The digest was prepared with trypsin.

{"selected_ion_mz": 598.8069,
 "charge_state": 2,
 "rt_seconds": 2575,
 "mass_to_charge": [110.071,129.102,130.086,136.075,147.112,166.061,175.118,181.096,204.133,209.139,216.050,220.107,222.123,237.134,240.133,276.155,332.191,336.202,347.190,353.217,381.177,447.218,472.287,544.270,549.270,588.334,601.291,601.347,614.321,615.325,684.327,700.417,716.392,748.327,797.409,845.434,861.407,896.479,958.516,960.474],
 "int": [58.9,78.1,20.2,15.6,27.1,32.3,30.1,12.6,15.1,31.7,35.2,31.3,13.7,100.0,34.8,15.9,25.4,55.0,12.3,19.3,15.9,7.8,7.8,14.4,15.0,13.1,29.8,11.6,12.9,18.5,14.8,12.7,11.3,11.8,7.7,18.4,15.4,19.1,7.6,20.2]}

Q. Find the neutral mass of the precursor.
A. (m/z − 1.00728) × 2 = 1195.599 Da.

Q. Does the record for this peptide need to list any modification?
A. Yes. The peptide carries the following: oxidation on M5 and deamidation on N8.

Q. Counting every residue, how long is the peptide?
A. The peptide is 12 residues long.

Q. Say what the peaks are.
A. imm(H) at 110.07; y1-18 at 129.10; y1-17 at 130.09; y1 at 147.11; y2 at 204.13; a2 at 209.14; b2 at 237.13; y4 at 332.19; b3 at 336.20; y5 at 447.22; y6 at 544.27; y11^2 at 549.27; y7 at 601.29; y8-64 at 684.33; y8 at 748.33; y9-64 at 797.41; y9 at 861.41; y10-64 at 896.48; y10 at 960.47

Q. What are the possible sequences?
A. VHVIM(+15.99)GPN(+0.98)GAGK
Reliability: high
Other contenders: none

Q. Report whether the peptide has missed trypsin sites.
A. None present.

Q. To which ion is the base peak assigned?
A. The peak at m/z 237.134 is b2: the first 2 residues (VH), charge 1+.